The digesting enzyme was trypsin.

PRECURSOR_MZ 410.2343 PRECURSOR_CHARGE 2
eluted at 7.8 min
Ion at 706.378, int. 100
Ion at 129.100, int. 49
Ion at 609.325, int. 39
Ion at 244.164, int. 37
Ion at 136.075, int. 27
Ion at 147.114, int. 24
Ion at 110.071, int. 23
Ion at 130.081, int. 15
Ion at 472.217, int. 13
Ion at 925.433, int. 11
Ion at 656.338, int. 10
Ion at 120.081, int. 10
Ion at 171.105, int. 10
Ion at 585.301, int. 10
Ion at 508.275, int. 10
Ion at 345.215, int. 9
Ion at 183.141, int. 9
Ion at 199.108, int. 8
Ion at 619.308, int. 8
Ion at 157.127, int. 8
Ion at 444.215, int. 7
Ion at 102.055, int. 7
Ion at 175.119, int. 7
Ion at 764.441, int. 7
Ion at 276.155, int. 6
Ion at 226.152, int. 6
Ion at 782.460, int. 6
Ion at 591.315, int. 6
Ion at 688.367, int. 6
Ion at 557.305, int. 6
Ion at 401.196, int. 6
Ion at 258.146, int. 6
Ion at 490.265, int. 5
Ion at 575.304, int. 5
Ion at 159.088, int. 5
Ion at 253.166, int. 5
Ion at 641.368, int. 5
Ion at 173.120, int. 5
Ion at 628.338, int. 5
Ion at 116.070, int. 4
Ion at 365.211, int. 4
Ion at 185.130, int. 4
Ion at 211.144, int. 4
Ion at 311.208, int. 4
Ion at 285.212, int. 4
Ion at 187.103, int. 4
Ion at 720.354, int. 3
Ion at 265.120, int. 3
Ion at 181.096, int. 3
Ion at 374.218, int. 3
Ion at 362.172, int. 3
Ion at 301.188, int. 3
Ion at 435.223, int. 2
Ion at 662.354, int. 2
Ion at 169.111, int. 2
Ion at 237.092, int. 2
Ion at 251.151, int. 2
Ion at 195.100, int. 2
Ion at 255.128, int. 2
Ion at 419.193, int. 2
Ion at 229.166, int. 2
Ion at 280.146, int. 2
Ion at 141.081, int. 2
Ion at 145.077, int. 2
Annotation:
- y_1, 147.114
- y_2, 244.164
- y_3, 345.215
- y_4, 508.275
- y_5, 609.325
- y_6, 706.378
- b_2, 211.144
- y_4-H2O, 490.265
- y_5-H2O, 591.315
- y_6-H2O, 688.367
- internal PT-H2O, 181.096
- internal PT, 199.108
- internal TY, 265.120
- internal PTY, 362.172
- immonium Y, 136.075
Proposed peptide: LPTYTPK
Conf.: 99%
Mods: none; Formula: C39H62N8O11; Precursor error: +0.3 ppm; Cleavages seen: 6 of 6; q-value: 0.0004; Stretches of unproven order: none